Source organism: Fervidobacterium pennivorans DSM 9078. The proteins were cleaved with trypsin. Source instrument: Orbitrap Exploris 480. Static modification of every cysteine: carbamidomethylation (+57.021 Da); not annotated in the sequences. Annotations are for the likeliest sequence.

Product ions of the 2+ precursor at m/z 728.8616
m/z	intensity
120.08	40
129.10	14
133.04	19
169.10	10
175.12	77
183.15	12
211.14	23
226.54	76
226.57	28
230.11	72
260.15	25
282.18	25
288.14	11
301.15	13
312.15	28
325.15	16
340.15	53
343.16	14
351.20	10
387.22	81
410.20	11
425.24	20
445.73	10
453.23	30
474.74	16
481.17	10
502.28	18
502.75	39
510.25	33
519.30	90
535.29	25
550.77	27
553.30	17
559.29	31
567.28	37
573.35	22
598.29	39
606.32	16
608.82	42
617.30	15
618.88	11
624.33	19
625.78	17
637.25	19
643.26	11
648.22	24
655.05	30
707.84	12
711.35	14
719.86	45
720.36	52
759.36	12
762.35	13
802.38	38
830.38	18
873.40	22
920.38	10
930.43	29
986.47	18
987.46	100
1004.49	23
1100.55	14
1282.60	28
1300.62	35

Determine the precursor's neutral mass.
Multiplying (m/z − 1.00728) by 2 gives a neutral mass of 1455.709 Da.

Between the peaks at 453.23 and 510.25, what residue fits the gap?
Gap of 57.02 observed, consistent with residue mass 57.02 for glycine (G).

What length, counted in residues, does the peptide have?
Number of residues: 14.

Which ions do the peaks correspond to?
175.12,y1+ +R
519.30,y4+ +TSR
410.20,y7++ +GQD
445.73,y8++ +A
1004.49,y10+ +GG
502.75,y10++
559.29,y11++ +L
608.82,y12++ +V
340.15,b3+ +[Gln->pyro-Glu]-QEV
453.23,b4+ +L
510.25,b5+ +G
567.28,b6+ +G
1282.60,b13+
502.28,y4-NH3+
617.30,y5-NH3+
802.38,y7-NH3+
873.40,y8-NH3+
930.43,y9-NH3+
986.47,y10-H2O+
987.46,y10-NH3+
1100.55,y11-NH3+
550.77,y11-NH3++
312.15,a3+
425.24,a4+
719.86,parent-H2O++

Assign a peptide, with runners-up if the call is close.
{"[Gln->pyro-Glu]-QEVLGGAGQDTSRR": 0.99}

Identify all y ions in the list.
y1, y4, y7, y8, y10, y11 and y12.

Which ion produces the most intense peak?
m/z 987.46: y10-NH3+, the last 10 residues (GGAGQDTSRR), charge 1+ after loss of ammonia.

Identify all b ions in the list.
b3, b4, b5, b6 and b13.

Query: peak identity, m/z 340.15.
Peak m/z 340.15 -> b3+: the first 3 residues (QEV), charge 1+.